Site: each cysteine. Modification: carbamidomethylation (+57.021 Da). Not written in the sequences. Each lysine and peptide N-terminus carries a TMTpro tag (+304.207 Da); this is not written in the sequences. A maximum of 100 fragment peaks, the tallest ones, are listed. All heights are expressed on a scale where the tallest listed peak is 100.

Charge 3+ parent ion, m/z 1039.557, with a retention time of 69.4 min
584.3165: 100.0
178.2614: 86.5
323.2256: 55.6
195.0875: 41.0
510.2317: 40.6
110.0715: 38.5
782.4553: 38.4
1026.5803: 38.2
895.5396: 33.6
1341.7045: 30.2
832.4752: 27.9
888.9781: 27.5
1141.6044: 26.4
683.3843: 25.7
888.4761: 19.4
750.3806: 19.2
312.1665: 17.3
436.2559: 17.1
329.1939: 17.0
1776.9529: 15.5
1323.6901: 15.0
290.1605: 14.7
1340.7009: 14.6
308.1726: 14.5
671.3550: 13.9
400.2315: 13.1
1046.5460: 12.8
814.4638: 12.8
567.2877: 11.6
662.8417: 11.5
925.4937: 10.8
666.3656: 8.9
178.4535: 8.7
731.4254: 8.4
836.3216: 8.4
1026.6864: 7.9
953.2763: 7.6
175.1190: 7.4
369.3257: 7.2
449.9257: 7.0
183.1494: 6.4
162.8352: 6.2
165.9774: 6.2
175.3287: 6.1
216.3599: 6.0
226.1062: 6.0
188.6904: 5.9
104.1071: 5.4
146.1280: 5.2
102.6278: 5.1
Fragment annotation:
110.0715	immonium H
175.1190	y1
312.1665	y3-NH3
329.1939	y3
400.2315	y4
436.2559	int. PPIQ
567.2877	y6-NH3
584.3165	y6
666.3656	y7-NH3
671.3550	b10++
683.3843	y7
782.4553	y8
888.4761	y17++
888.9781	b14++
895.5396	y9
1026.5803	y10
1141.6044	y11
1323.6901	b10-H2O
1340.7009	y13
1341.7045	b10
1776.9529	b14
Peptide: HGLSDPSEITPPIQAQDMIVVPSAPGR, 0.90
Mods: only the fixed ones
Intensity explained: 53%
Taxon: Mus musculus
Precursor neutral mass: 3115.649 Da
Order taken from the database: H1-T10, P11-Q14, A15-Q16, P22-S23, P25-G26

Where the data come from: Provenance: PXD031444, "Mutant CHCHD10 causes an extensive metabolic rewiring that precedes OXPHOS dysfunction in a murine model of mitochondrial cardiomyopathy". Organism: Mus musculus. Sample details: material: heart. The proteins were cleaved with trypsin. MS/MS on Orbitrap Fusion Lumos, fragmentation by HCD.